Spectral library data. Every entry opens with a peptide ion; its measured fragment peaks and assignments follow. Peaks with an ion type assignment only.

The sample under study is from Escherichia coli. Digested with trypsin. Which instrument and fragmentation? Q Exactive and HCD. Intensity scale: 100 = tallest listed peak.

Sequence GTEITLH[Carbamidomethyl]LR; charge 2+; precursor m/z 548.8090
BEGIN PEAKS
{84.045, 18} = E-H2O immonium
{86.097, 100} = L/I immonium
{102.055, 40} = E immonium
{110.071, 28} = H immonium
{112.087, 6} = R-NH3 immonium
{131.081, 18} = a(2)
{141.066, 37} = b(2)-H2O
{158.093, 7} = y(1)-NH3
{159.077, 18} = b(2)
{175.119, 30} = y(1)
{187.144, 6} = int. IT-CO
{197.128, 9} = int. IT-H2O
{215.138, 17} = int. IT
{231.096, 6} = int. TE
{243.134, 5} = int. EI
{270.108, 37} = b(3)-H2O
{288.118, 10} = b(3)
{288.203, 10} = y(2)
{308.171, 4} = int. LH[Carbamidomethyl]
{348.710, 14} = y(5) 2+
{405.253, 10} = y(6) 2+
{409.217, 5} = int. TLH[Carbamidomethyl]
{460.768, 12} = y(7)-H2O 2+
{465.256, 5} = y(3)-NH3
{482.284, 12} = y(3)
{595.368, 19} = y(4)
{679.391, 8} = y(5)-NH3
{696.414, 57} = y(5)
{809.501, 19} = y(6)
{938.544, 8} = y(7)
END PEAKS
Certainty: 90%